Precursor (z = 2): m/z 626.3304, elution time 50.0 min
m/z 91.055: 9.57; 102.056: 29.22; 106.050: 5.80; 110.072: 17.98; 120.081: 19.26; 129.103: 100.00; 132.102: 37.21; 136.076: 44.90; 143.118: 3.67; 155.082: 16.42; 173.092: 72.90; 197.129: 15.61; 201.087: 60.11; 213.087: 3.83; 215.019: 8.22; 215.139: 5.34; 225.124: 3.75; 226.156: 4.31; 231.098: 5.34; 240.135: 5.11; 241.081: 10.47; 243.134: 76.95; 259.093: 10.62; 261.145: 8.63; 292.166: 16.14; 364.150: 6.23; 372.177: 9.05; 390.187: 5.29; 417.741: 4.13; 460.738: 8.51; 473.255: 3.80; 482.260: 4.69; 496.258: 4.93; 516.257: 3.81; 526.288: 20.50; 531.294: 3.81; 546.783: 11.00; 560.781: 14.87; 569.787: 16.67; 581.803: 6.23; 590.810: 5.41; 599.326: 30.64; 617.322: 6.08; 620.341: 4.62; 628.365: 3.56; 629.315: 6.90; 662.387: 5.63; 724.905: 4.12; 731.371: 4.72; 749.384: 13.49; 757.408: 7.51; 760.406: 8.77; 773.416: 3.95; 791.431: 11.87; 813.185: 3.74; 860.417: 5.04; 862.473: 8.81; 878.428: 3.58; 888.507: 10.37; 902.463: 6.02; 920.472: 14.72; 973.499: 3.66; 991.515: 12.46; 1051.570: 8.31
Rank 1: AEYKKEIEEL, 99%
Precursor error: +5.4 ppm
Protein: Nuclear autoantigenic sperm protein (NASP, P49321)
Residues whose order the peaks leave open: none
Fragment annotation: immonium E (102.056) | y1+ (132.102) | immonium Y (136.076) | a2+ (173.092) | b2+ (201.087) | internal EE-CO (231.098) | internal EE-H2O (241.081) | y2-H2O+ (243.134) | internal EE (259.093) | y2+ (261.145) | internal YK (292.166) | b3+ (364.150) | y3-H2O+ (372.177) | y3+ (390.187) | b8++ (496.258) | y8++ (526.288) | b9++ (560.781) | y9-H2O++ (581.803) | y9++ (590.810) | parent-H2O++ (617.322) | b5+ (620.341) | b6-H2O+ (731.371) | b6+ (749.384) | y6+ (760.406) | b7+ (862.473) | y7+ (888.507) | b8-H2O+ (973.499) | b8+ (991.515) | y8+ (1051.570)

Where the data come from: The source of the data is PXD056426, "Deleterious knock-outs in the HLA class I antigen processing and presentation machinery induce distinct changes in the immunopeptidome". The sample was obtained from Homo sapiens. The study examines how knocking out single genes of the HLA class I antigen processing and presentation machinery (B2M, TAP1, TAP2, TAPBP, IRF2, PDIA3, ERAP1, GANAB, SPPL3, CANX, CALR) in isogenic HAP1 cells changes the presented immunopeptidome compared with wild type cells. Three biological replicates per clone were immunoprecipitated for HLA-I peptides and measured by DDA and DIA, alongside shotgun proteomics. Sample details: strain: HAP1; material: cultured cells; extract: HLA class I immunopeptides (W6/32 immunoprecipitation). Protease treatment was omitted before the peptides were measured. Mass spectrometer Q Exactive HF, fragmentation HCD.